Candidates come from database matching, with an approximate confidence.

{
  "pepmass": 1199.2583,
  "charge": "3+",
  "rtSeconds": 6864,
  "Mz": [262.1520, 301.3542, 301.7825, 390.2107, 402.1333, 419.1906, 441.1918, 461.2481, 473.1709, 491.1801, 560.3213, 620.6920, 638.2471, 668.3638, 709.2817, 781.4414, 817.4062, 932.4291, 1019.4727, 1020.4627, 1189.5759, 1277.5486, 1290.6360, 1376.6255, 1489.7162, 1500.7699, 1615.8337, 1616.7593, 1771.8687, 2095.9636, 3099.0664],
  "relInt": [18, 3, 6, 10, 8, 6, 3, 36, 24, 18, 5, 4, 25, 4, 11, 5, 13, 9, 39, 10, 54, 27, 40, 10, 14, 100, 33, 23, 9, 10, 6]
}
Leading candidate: (+42.01)-M(+15.99)ETAFAKPVDEVLSTFGVDPITGLSDEQVAQSR
ID confidence: confident
Close rivals: none in contention
Modified residues: acetylation on the N-terminus and oxidation on M1; Chemical formula: C156H247N39O56S; Calculated mass: 3594.7400 Da; Error: +3.6 ppm; Matched intensity: 84%; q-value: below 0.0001; Protein match: Calcium-transporting ATPase (SMACR_04583, A0A8S8ZYZ3); Protein positions: 1-33; Taxon: Sordaria macrospora
Peaks accounted for: 262.1520 y2 | 390.2107 y3 | 402.1333 b3-18 | 419.1906 b7^2 | 461.2481 y4 | 473.1709 b4-18 | 491.1801 b4 | 560.3213 y5 | 638.2471 b5 | 709.2817 b6 | 817.4062 y7 | 932.4291 y8 | 1019.4727 y9 | 1189.5759 y11 | 1277.5486 b11 | 1290.6360 y12 | 1376.6255 b12 | 1489.7162 b13 | 1500.7699 y14 | 1771.8687 y17 | 2095.9636 b19

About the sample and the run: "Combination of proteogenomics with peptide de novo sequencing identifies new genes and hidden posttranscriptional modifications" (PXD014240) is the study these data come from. Source species: Sordaria macrospora. Recorded for this sample: strain: R19027 (wild type); genotype: wild type; genome: PRJNA391581; material: mycelium; time: 7 days; medium: BMM liquid medium; method: trypsin digestion, pH 8. Digestion: trypsin.